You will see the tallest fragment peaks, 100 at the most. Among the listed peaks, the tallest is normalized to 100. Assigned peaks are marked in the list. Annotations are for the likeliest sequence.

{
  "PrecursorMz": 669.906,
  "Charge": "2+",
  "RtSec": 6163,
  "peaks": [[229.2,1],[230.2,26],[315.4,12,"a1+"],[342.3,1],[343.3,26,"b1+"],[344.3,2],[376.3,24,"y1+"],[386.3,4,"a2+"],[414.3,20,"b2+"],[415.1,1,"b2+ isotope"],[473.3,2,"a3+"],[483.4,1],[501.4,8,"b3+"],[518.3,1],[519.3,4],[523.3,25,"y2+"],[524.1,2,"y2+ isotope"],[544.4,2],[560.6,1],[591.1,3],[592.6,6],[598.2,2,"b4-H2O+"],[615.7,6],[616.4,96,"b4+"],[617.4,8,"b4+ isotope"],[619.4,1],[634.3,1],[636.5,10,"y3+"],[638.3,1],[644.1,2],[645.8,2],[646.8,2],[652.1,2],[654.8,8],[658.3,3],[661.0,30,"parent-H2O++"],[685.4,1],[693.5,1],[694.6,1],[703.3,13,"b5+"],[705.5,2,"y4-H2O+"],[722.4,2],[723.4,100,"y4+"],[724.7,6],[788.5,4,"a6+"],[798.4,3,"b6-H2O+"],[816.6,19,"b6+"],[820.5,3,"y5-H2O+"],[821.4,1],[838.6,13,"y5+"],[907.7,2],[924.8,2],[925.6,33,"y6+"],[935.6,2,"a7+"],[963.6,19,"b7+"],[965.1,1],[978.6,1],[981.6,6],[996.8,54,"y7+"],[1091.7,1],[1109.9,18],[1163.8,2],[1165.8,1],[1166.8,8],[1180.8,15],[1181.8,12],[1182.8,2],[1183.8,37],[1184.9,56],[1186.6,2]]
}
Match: [+229.1629]-LASDSLFK[+229.1629] - 99%
Mods: a TMT 6/10/11-plex tag on the N-terminus and a TMT 6/10/11-plex tag on K8; Elemental formula: C56[13C]8H105N11[15N]2O17; Monoisotopic mass: 1337.7960 Da; Neutral mass: 1337.797 Da; Peptide ends: one end was not made by the enzyme; Order not shown by the fragments: none

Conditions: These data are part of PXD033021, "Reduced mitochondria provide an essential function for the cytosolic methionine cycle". Biological source: Paratrimastix pyriformis. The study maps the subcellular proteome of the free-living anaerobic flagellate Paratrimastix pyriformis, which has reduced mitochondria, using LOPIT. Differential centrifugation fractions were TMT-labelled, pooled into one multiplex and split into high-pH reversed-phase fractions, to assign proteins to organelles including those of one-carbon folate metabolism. Recorded for this sample: material: cells; tmt channels: differential centrifugation subcellular fractions (LOPIT). Peptides were generated by digestion with trypsin. MS/MS on Orbitrap Fusion, fragmentation by CID. Fragments were measured at unit resolution, so match them within 0.5 m/z.